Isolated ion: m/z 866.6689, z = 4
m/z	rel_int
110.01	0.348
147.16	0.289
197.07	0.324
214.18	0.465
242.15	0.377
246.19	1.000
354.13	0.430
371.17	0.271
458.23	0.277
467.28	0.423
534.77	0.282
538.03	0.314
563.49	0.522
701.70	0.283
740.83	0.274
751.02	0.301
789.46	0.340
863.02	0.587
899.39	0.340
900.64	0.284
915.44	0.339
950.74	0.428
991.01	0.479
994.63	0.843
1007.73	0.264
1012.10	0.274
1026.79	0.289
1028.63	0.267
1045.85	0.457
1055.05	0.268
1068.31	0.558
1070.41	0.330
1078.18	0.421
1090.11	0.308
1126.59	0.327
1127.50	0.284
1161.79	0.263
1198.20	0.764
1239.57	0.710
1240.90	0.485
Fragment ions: {"110.01": "immonium H", "147.16": "y1+", "214.18": "a2+", "242.15": "b2+", "246.19": "y2+", "371.17": "b3+", "458.23": "y8++", "915.44": "y8+", "950.74": "y25+++", "1239.57": "y22++"}
Sequence: QLELMQDQGALEQLC[Carbamidomethyl]HSVMEAHPQVVMDVK
Confidence: 0.90
PTMs: carbamidomethylation on C15 | Theoretical neutral mass: 3462.6404 Da | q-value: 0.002 | From protein: Glutamyl-tRNA(Gln) amidotransferase subunit B, mitochondrial (GATB, O75879) | Residues: 491-520 | Taxon: Homo sapiens | Measured neutral mass: 3462.646 Da | Residues the ladder does not order: Q1-L2, L4-M5, Q6-Q8, G9-H22, P23-D28

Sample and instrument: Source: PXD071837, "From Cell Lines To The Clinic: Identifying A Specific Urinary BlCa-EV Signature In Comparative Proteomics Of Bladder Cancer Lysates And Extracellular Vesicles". Sample organism: Homo sapiens. Enzymatic digestion was performed using trypsin. MS2 spectra: HCD, acquired on Orbitrap Eclipse. Fragment tolerance: 0.5 m/z.